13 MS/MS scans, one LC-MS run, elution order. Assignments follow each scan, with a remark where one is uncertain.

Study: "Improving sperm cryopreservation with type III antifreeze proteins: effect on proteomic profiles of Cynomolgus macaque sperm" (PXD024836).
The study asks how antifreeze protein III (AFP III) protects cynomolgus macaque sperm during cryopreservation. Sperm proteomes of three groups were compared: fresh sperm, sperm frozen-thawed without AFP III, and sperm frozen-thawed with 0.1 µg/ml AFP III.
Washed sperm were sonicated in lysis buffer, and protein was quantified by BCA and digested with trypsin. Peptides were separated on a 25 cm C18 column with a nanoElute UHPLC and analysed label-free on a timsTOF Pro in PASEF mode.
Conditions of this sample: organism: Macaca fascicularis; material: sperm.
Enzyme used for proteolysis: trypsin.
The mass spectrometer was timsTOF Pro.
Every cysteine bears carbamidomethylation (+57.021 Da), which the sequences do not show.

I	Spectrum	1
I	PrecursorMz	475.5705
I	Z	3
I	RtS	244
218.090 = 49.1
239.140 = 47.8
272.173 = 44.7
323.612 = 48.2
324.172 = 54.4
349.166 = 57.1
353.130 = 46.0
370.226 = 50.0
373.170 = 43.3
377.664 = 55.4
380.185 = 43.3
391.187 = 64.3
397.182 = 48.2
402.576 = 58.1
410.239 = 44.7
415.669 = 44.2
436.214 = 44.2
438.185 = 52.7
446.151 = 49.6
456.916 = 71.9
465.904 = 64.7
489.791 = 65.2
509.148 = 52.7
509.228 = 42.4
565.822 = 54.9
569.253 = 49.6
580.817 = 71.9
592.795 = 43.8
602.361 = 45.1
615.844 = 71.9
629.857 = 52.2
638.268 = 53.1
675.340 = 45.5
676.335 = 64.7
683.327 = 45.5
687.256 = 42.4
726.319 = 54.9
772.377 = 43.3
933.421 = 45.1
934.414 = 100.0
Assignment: LQHLEEENKER
Confidence in the match: tentative
Annotation:
  675.340 y_5+
  933.421 y_7+

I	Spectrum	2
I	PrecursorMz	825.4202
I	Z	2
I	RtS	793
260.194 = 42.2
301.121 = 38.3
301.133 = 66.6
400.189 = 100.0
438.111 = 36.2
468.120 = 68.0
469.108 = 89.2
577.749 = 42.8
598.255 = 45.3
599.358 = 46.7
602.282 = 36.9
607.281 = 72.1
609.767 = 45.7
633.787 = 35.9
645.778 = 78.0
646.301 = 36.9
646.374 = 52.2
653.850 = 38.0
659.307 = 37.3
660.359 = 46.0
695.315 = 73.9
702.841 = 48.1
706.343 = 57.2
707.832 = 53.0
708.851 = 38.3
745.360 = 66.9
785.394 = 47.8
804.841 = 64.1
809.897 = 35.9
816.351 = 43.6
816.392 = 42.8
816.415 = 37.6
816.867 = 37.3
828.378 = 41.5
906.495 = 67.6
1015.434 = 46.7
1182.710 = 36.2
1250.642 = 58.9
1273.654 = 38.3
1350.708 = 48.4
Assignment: YHVSEKPYGIVETK
Confidence in the match: good
Chemical formula: C76H116N18O23
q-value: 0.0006
Annotation:
  906.495 y_8+
  301.133 b_2+
  1250.642 y_11+
  646.374 y_6+
  598.255 b_5-H2O+
  1273.654 b_11+
  816.415 parent-H2O++

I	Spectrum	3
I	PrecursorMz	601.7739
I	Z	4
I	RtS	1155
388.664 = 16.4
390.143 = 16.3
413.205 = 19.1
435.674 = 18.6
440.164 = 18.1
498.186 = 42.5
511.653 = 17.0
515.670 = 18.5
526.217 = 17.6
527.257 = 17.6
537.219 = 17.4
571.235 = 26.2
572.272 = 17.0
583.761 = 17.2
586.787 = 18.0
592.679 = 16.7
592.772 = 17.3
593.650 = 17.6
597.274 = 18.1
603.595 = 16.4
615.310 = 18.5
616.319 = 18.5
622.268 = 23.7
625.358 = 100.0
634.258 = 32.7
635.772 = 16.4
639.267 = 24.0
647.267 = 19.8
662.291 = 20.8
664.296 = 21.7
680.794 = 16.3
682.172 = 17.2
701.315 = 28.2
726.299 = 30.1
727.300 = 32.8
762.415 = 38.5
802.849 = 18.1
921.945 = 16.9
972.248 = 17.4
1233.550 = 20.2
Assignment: GSEHSLDGEHFAM[+15.9949]EVHIVHEK
Confidence in the match: good
Chemical formula: C103H154N30O35S
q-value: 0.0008
Annotation:
  625.358 y_5+
  498.186 b_5+
  762.415 y_6+
  634.258 b_12++
  726.299 b_7+
  413.205 y_3+
  597.274 parent-H2O++++

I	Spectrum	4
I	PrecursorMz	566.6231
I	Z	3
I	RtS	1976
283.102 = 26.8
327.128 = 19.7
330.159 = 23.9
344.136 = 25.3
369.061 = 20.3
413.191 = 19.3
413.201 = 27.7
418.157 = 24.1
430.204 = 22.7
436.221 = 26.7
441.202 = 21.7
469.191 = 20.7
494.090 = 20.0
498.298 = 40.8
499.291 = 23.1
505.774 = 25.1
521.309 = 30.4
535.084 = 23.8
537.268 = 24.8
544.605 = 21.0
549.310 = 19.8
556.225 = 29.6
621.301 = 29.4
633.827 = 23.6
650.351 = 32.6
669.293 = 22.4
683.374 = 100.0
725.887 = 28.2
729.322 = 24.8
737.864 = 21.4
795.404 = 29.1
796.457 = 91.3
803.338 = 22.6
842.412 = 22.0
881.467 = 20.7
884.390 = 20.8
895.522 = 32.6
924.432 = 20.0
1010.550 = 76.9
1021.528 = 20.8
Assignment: TEQTDIDVLGQHLTK
Confidence in the match: good
Chemical formula: C72H120N20O27
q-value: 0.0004
Annotation:
  683.374 y_6+
  796.457 y_7+
  1010.550 y_9+
  498.298 y_4+
  895.522 y_8+
  436.221 internal LGQH
  505.774 y_9++
  330.159 internal TDI
  803.338 b_7+
  884.390 b_8-H2O+

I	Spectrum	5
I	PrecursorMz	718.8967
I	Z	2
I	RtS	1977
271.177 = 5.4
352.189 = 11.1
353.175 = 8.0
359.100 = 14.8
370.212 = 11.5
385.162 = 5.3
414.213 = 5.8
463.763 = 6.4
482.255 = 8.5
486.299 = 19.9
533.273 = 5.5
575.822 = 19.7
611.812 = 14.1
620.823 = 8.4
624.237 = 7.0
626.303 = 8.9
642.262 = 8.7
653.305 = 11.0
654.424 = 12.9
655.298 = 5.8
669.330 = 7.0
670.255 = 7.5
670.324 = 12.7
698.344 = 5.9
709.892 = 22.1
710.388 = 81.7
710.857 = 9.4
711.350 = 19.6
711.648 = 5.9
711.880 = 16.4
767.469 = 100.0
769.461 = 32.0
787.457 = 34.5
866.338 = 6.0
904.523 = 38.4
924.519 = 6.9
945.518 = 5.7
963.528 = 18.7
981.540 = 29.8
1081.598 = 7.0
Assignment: QQLYHPALPTLR
Confidence in the match: good
Chemical formula: C66H105N19O17
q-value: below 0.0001
Annotation:
  767.469 y_7+
  710.388 parent-NH3++
  904.523 y_8+
  709.892 parent-H2O++
  486.299 y_4+
  670.324 b_5+
  370.212 b_3+
  352.189 b_3-H2O+
  653.305 b_5-NH3+
  353.175 b_3-NH3+
  414.213 internal LYH
  533.273 b_4+
  271.177 y_2-NH3+

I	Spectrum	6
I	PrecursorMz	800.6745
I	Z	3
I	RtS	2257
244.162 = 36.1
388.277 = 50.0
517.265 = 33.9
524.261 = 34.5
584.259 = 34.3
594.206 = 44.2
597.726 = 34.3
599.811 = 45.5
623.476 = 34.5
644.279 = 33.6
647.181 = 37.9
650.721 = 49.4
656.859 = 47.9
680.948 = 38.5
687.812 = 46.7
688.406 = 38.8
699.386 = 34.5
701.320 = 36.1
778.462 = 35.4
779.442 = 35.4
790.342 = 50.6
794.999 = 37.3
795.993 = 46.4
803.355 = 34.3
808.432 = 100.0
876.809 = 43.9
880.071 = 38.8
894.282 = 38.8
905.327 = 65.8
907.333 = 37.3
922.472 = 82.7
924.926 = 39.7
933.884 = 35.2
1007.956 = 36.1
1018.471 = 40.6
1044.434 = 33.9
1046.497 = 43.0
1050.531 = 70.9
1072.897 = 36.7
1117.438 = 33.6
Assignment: LEAGEECDCGTQQNCFLLGAK
Confidence in the match: tentative
Annotation:
  808.432 y_7+
  922.472 y_8+
  1050.531 y_9+
  794.999 parent-NH3+++
  517.265 y_9-NH3++

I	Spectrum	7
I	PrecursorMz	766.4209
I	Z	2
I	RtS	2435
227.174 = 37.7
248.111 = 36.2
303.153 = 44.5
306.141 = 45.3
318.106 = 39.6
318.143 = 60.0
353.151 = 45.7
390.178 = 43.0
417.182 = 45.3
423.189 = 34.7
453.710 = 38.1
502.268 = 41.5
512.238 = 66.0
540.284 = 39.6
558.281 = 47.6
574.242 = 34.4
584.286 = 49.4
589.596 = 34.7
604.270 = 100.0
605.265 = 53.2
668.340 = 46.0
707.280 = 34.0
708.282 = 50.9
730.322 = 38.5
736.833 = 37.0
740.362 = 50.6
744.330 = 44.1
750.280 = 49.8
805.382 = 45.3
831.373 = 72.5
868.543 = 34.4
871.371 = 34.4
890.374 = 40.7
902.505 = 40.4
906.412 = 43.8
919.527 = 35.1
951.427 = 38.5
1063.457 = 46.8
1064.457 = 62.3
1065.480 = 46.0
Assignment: M[+15.9949]VAALQSNIQLISK
Confidence in the match: tentative
Annotation:
  318.143 b_3+
  502.268 b_5+

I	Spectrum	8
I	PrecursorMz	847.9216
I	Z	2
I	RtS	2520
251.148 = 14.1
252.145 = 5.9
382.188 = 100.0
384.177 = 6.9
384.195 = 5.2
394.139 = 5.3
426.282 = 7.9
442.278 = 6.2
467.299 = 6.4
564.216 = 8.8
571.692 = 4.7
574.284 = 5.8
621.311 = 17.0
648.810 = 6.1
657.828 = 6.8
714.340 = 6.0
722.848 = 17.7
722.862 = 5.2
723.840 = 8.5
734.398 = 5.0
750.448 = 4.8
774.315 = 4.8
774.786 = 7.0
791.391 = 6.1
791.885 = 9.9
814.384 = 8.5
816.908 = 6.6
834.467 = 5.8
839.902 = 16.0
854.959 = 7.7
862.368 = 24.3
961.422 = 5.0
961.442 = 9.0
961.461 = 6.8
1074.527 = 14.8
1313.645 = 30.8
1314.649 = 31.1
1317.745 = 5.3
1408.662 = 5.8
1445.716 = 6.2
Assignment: IHMPAALVANLCDNR
Confidence in the match: firm
Chemical formula: C71H119N23O21S2
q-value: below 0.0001
Annotation:
  382.188 b_3+
  1314.649 y_12+ isotope
  1313.645 y_12+
  862.368 y_7+
  621.311 b_6+
  1074.527 y_9+
  251.148 b_2+
  564.216 y_4+
  961.461 y_8+
  791.391 y_14++
  648.810 y_12-NH3++
  714.340 y_13-NH3++
  722.862 y_13++
  734.398 b_7+
  774.315 y_6-NH3+

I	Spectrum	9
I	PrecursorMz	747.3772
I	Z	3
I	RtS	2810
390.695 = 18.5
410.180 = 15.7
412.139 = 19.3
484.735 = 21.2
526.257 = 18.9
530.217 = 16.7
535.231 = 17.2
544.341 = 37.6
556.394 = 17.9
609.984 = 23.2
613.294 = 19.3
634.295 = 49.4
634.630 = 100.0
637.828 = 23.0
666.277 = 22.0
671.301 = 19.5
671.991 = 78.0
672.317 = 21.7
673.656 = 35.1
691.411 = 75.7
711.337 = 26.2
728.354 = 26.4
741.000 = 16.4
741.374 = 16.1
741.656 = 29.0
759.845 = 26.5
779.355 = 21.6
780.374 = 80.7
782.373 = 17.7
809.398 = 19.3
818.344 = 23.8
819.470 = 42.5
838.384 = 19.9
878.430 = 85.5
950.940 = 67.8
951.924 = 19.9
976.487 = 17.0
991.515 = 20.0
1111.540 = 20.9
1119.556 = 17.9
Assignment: ILLPADVM[+15.9949]PYPPHPPCPPGR
Confidence in the match: good
Chemical formula: C103H158N26O26S2
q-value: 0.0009
Annotation:
  634.630 y_17+++ isotope
  780.374 y_7+
  671.991 y_18+++
  950.940 y_17++
  634.295 y_17+++
  759.845 y_13++
  1111.540 y_10+
  809.398 y_14++
  390.695 y_7++
  741.374 parent-H2O+++

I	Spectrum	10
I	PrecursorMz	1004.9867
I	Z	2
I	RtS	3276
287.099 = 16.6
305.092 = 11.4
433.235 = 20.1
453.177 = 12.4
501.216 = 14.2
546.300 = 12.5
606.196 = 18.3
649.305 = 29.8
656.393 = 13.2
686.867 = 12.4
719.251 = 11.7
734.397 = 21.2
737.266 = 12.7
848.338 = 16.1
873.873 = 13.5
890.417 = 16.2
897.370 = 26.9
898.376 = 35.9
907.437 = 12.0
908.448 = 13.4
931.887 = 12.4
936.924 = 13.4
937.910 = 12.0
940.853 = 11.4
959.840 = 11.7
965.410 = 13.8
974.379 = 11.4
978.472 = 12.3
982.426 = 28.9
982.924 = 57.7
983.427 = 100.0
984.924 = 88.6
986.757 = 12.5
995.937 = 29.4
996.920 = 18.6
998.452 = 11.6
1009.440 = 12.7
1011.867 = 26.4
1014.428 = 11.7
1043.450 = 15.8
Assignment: AGDTTCEIGSGILSLSNVSK
Confidence in the match: tentative
Annotation:
  734.397 y_7+
  848.338 b_8+
  974.379 b_10-H2O+

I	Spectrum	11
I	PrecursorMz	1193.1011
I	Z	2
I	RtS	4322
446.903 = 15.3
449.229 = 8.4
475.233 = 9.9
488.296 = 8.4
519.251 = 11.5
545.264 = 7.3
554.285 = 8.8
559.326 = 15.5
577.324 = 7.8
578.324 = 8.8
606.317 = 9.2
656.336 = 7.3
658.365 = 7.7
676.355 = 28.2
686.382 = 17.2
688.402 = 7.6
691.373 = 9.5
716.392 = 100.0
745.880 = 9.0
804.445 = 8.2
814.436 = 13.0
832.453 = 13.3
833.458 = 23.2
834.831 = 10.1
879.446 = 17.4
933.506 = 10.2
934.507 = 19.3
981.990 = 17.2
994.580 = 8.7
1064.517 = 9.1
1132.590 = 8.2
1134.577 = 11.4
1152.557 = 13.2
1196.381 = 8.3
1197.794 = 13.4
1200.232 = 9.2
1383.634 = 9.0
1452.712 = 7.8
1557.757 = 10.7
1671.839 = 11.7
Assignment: FISGSLAGVTAQTCIYPMEVLK
Confidence in the match: good
Chemical formula: C107H173N25O32S2
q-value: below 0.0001
Annotation:
  716.392 y_6+
  676.355 b_7+
  879.446 y_7+
  981.990 y_18-H2O++
  832.453 b_9+
  1152.557 y_9+
  814.436 b_9-H2O+
  1134.577 y_9-H2O+
  933.506 b_10+
  488.296 y_4+
  1132.590 b_12+
  1452.712 y_12+
  658.365 b_7-H2O+

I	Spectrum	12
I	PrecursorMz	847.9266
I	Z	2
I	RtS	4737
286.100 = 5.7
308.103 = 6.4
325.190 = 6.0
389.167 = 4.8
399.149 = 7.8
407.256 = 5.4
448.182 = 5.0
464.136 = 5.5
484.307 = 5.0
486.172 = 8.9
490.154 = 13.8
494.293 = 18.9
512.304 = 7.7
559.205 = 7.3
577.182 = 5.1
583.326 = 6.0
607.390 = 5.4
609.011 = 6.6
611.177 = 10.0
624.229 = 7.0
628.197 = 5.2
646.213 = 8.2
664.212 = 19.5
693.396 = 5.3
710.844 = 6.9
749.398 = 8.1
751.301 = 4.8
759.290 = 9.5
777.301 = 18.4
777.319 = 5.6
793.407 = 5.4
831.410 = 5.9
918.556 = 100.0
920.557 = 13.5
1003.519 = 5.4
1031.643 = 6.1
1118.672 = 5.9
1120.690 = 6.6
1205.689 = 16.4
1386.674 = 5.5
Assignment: AEECSSIPTLLSLFK
Confidence in the match: good
Chemical formula: C75H123N17O25S
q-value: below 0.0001
Annotation:
  918.556 y_8+
  664.212 b_6+
  494.293 y_4+
  777.301 b_7+
  1205.689 y_11+
  490.154 b_4+
  759.290 b_7-H2O+
  646.213 b_6-H2O+
  512.304 internal PTLLS
  1031.643 y_9+
  1118.672 y_10+
  407.256 y_3+
  577.182 b_5+
  448.182 internal CSSI

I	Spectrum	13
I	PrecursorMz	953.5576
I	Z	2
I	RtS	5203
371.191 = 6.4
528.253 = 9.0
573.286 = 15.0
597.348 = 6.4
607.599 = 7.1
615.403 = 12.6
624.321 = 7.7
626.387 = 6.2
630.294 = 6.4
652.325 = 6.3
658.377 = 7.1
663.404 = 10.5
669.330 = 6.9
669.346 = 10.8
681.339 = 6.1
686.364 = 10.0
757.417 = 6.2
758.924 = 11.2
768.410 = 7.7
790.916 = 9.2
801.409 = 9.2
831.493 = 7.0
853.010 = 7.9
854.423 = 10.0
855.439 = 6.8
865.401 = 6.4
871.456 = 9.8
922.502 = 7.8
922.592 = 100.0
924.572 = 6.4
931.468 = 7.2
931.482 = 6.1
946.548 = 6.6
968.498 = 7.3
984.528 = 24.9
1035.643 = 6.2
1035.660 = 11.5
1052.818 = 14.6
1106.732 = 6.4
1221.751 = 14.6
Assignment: TTLQELNAIPPILELLK
Confidence in the match: good
Chemical formula: C88H152N20O26
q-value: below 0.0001
Annotation:
  922.592 y_8+
  984.528 b_9+
  573.286 b_5+
  615.403 y_5+
  1035.660 y_9+
  669.346 b_6-NH3+
  663.404 internal PPILEL
  686.364 b_6+
  854.423 b_8-NH3+
  871.456 b_8+
  658.377 a_6+
  371.191 internal LQE